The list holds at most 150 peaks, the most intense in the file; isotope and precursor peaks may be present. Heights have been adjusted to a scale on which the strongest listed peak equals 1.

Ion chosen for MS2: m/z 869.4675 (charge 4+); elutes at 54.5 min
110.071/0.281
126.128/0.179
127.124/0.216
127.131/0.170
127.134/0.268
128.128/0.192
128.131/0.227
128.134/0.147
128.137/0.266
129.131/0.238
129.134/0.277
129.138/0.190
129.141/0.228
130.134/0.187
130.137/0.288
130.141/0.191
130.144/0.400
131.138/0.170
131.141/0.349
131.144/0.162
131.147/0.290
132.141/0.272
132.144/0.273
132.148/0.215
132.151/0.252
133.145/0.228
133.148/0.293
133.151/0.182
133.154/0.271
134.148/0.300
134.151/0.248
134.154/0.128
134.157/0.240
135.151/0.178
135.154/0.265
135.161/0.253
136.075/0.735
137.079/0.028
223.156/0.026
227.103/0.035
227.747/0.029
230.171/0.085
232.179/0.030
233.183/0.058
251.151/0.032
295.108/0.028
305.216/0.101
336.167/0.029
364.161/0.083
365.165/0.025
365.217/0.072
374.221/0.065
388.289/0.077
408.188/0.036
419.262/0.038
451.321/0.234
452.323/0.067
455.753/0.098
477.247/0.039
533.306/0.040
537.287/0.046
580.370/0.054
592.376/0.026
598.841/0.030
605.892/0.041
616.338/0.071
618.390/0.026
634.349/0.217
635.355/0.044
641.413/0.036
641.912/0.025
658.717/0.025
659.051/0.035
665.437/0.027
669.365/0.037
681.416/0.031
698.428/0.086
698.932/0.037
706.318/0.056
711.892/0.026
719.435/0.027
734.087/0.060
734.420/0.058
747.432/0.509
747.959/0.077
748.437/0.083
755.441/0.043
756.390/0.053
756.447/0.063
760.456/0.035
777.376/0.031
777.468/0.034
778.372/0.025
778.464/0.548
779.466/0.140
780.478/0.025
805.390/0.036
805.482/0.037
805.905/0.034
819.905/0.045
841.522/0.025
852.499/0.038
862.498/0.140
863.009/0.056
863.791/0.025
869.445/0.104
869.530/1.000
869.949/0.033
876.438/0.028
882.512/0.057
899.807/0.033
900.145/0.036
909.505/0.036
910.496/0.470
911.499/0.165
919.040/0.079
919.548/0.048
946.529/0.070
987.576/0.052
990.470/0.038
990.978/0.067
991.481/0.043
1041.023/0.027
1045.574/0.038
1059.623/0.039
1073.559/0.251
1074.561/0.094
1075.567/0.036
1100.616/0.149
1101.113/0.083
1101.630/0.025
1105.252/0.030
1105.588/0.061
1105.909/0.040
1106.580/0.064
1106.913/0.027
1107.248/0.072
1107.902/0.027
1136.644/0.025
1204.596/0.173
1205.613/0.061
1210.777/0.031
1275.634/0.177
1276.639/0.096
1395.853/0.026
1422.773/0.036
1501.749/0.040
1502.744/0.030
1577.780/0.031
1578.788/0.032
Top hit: [TMTpro]-NGGTLYYMAPEHLNDVNAK[TMTpro]PTEK[TMTpro]
How sure: confident, 99%
Mass error: -0.7 ppm; Intensity explained: 82%; Protein match: Receptor-interacting serine/threonine-protein kinase 1 (RIPK1, Q13546); Neutral mass: 3473.841 Da; Order taken from the database: P10-E11
Fragment matches:
- imm(H), 110.071
- reporter ion, 126.128
- reporter ion, 127.124
- reporter ion, 127.131
- reporter ion, 127.134
- reporter ion, 128.128
- reporter ion, 128.131
- reporter ion, 128.134
- reporter ion, 128.137
- reporter ion, 129.131
- reporter ion, 129.134
- reporter ion, 129.138
- reporter ion, 129.141
- reporter ion, 130.134
- reporter ion, 130.137
- reporter ion, 130.141
- reporter ion, 130.144
- reporter ion, 131.138
- reporter ion, 131.141
- reporter ion, 131.144
- reporter ion, 131.147
- reporter ion, 132.141
- reporter ion, 132.144
- reporter ion, 132.148
- reporter ion, 132.151
- reporter ion, 133.145
- reporter ion, 133.148
- reporter ion, 133.151
- reporter ion, 133.154
- reporter ion, 134.148
- reporter ion, 134.151
- reporter ion, 134.154
- reporter ion, 134.157
- reporter ion, 135.151
- reporter ion, 135.154
- reporter ion, 135.161
- imm(Y), 136.075
- imm(Y) isotope, 137.079
- int. HL-28, 223.156
- int. PE, 227.103
- int. HL, 251.151
- intact tag, 305.216
- int. PEH, 364.161
- int. PEH isotope, 365.165
- b1, 419.262
- y1, 451.321
- y1 isotope, 452.323
- int. PEHL, 477.247
- b3, 533.306
- y2, 580.370
- y5^2+, 605.892
- b4-18, 616.338
- int. NAK[TMTpro], 618.390
- b4, 634.349
- b4 isotope, 635.355
- y6^2+, 641.413
- y6^2+ isotope, 641.912
- y12^3+, 658.717
- y12^3+ isotope, 659.051
- y3, 681.416
- y7^2+, 698.428
- y7^2+ isotope, 698.932
- int. PEHLND, 706.318
- a5, 719.435
- y14^3+, 734.087
- y14^3+ isotope, 734.420
- b5, 747.432
- y8^2+, 747.959
- b5 isotope, 748.437
- y4-18, 760.456
- y4, 778.464
- y4 isotope, 779.466
- y9^2+, 805.482
- b12^2+, 819.905
- y10^2+, 862.498
- b13^2+, 876.438
- b19^3+, 899.807
- b19^3+ isotope, 900.145
- b6, 910.496
- b6 isotope, 911.499
- y11^2+, 919.040
- y11^2+ isotope, 919.548
- y12^2+, 987.576
- b15^2+, 990.978
- b15^2+ isotope, 991.481
- b7, 1073.559
- b7 isotope, 1074.561
- b7 2nd isotope, 1075.567
- y14^2+, 1100.616
- y14^2+ isotope, 1101.113
- b8, 1204.596
- y5, 1210.777
- b9, 1275.634
- b9 isotope, 1276.639
- y7, 1395.853
- b11, 1501.749
- b11 isotope, 1502.744

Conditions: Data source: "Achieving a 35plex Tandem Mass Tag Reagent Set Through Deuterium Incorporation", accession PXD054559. The sample was prepared from Homo sapiens. Conditions of this sample: material: cells. The digest was prepared with trypsin. Peptides were fragmented with HCD.